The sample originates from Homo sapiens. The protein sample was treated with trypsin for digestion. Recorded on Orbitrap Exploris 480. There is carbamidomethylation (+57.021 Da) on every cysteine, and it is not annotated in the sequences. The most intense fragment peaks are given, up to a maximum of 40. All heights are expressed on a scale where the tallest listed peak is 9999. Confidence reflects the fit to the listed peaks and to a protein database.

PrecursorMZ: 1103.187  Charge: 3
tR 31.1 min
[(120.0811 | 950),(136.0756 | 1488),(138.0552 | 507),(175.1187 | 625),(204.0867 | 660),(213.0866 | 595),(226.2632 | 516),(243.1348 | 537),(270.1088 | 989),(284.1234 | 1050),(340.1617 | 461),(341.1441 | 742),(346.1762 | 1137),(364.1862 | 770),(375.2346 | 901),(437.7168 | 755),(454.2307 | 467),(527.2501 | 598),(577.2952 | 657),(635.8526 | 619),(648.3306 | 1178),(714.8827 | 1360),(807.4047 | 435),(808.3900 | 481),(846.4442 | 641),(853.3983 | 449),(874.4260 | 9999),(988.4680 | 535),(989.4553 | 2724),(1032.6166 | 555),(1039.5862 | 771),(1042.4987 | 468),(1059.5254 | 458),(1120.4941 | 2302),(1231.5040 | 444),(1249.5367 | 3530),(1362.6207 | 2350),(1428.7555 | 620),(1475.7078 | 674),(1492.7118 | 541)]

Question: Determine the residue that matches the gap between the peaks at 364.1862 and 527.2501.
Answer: Delta = 163.0639; match: tyrosine (Y) (residue mass 163.0633).

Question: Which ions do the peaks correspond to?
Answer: {"175.1187": "y_1", "375.2346": "y_3", "577.2952": "y_5", "648.3306": "y_6", "874.4260": "y_8", "437.7168": "y_8(2+)", "989.4553": "y_9", "1120.4941": "y_10", "1249.5367": "y_11", "1362.6207": "y_12", "1475.7078": "y_13", "364.1862": "b_3", "527.2501": "b_4", "1492.7118": "b_13", "346.1762": "b_3-18", "807.4047": "b_7-18", "808.3900": "b_7-17", "213.0866": "internal PD", "243.1348": "internal IE", "270.1088": "internal GPD", "284.1234": "internal PDA", "341.1441": "internal GPDA", "136.0756": "immonium Y"}

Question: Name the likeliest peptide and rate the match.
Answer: YSIYIANYAYGNVGPDALIEMDPEASDLSR - 99%

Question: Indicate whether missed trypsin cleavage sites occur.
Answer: Zero.